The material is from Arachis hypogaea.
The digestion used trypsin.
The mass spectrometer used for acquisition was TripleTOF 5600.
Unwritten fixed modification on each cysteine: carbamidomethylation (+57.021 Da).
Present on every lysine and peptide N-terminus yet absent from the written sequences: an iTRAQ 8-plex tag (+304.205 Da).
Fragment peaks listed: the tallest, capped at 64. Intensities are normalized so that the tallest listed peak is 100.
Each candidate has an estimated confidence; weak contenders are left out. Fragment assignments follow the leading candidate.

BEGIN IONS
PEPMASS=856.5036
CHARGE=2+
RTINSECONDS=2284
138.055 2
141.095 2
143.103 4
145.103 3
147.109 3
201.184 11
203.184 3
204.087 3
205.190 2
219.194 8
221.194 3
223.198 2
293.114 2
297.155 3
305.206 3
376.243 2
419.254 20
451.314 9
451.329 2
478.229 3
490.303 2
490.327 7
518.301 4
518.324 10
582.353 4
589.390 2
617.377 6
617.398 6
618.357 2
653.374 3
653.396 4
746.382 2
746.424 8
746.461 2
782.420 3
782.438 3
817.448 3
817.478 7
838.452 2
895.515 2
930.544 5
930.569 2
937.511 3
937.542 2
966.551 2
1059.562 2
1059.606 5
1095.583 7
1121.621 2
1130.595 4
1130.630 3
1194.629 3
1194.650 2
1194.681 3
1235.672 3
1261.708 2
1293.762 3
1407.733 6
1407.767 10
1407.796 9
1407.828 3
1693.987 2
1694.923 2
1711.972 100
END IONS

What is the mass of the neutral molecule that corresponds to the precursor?
Applying (m/z − 1.00728) × 2 yields 1710.993 Da.

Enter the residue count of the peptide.
The peptide is 10 residues long.

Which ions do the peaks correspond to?
419.25 = b(1), 451.31 = y(1), 490.33 = a(2), 518.32 = b(2), 582.35 = y(2), 589.39 = a(3), 617.40 = b(3), 653.40 = y(3), 746.42 = b(4), 782.44 = y(4), 817.48 = b(5), 895.52 = y(5), 930.54 = b(6), 966.55 = y(6), 1059.61 = b(7), 1095.58 = y(7), 1130.63 = b(8), 1194.68 = y(8), 1293.76 = y(9), 1711.97 = precursor

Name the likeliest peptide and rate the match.
NVVEALEAMK
Reliability: almost certain

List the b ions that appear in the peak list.
b1, b2, b3, b4, b5, b6, b7 and b8.